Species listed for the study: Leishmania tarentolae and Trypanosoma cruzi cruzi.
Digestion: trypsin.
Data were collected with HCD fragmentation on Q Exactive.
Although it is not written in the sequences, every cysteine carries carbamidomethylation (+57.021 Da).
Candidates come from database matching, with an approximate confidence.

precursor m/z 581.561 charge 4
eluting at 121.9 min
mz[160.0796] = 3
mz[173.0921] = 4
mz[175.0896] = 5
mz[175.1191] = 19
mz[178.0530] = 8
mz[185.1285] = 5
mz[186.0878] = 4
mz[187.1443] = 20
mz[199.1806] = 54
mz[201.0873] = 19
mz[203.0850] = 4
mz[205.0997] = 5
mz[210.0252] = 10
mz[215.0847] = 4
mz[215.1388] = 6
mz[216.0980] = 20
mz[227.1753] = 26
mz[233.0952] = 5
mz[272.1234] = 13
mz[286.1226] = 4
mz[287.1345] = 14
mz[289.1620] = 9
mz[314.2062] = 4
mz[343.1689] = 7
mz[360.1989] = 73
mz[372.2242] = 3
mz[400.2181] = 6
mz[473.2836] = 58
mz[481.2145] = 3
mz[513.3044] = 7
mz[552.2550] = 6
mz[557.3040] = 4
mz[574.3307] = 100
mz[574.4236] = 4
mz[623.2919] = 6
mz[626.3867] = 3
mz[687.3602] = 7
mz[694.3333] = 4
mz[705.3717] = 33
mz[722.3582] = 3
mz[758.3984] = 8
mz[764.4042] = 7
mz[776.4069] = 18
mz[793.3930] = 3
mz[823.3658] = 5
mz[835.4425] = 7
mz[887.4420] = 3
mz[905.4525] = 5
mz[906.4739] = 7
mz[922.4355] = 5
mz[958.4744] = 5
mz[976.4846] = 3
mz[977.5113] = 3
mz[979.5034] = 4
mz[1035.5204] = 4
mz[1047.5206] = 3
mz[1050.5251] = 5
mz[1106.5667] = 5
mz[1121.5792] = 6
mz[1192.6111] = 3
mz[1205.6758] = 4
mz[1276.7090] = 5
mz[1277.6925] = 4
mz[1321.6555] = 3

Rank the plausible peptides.
LLSQALVASHNAAAAEAMTIANR
How sure: 99%

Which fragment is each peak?
int(AE-CO) 173.0921 | int(AM-CO) 175.0896 | y1 175.1191 | int(AL) 185.1285 | int(NA) 186.0878 | int(TI-CO) 187.1443 | a2 199.1806 | int(AE) 201.0873 | int(AM) 203.0850 | int(MT-CO) 205.0997 | int(MT-H2O) 215.0847 | int(TI) 215.1388 | int(SQ) 216.0980 | b2 227.1753 | int(MT) 233.0952 | int(AAE) 272.1234 | int(SQA) 287.1345 | y2 289.1620 | b3 314.2062 | y3-NH3 343.1689 | y3 360.1989 | int(LSQA) 400.2181 | y4 473.2836 | b5 513.3044 | y5-NH3 557.3040 | y5 574.3307 | b6 626.3867 | y6-H2O 687.3602 | y6 705.3717 | y7-H2O 758.3984 | y7 776.4069 | y8-H2O 887.4420 | y8 905.4525 | y9-H2O 958.4744 | y9 976.4846 | y10 1047.5206 | b13 1276.7090

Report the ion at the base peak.
Assignment for m/z 574.3307: y5, i.e. the last 5 residues (TIANR), charge 1+.

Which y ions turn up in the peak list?
y1, y2, y3, y4, y5, y6, y7, y8, y9 and y10.

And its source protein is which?
Dehydrogenase-like protein (LtaPh_2510800, A0A640KNF0, Leishmania tarentolae), residues 190 to 212.